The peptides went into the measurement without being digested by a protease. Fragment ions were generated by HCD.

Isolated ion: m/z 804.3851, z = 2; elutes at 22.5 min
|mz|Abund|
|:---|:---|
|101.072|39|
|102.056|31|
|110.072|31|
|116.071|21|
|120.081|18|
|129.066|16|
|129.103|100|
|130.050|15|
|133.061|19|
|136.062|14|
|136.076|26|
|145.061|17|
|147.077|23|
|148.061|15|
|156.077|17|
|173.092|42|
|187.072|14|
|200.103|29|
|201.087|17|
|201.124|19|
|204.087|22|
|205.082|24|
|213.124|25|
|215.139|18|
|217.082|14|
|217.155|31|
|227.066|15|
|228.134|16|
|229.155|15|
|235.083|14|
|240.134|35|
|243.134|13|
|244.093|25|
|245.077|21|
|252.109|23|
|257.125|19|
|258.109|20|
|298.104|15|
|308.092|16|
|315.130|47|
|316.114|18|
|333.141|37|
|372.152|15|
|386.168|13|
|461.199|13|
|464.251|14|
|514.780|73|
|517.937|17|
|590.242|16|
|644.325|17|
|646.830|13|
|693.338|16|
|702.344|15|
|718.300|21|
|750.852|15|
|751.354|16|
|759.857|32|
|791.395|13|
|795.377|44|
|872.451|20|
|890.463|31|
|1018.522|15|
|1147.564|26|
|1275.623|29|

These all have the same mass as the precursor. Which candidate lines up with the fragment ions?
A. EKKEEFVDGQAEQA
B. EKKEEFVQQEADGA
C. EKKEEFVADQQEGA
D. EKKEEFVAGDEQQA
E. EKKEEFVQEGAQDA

Candidate E, EKKEEFVQEGAQDA. For the b and y ions, the match counts are 5 for A, 10 for B, 6 for C, 7 for D and 13 for E.

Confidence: near certain, 99%
Peak assignments:
315.130 y3-H2O
795.377 parent-H2O++
101.072 Q immonium
333.141 y3
240.134 b2-H2O
759.857 b13++
890.463 b7
102.056 a1
1275.623 b11
1147.564 b9
205.082 y2
718.300 y7
258.109 int EGA
872.451 b7-H2O
257.125 int GAQ
120.081 F immonium
316.114 y3-NH3
644.325 b5
590.242 y6
751.354 b13-H2O++ M+1
693.338 b12-H2O++
702.344 b12++
1018.522 b8
750.852 b13-H2O++
372.152 int GAQD
187.072 y2-H2O
386.168 y4-H2O
791.395 b6
461.199 y5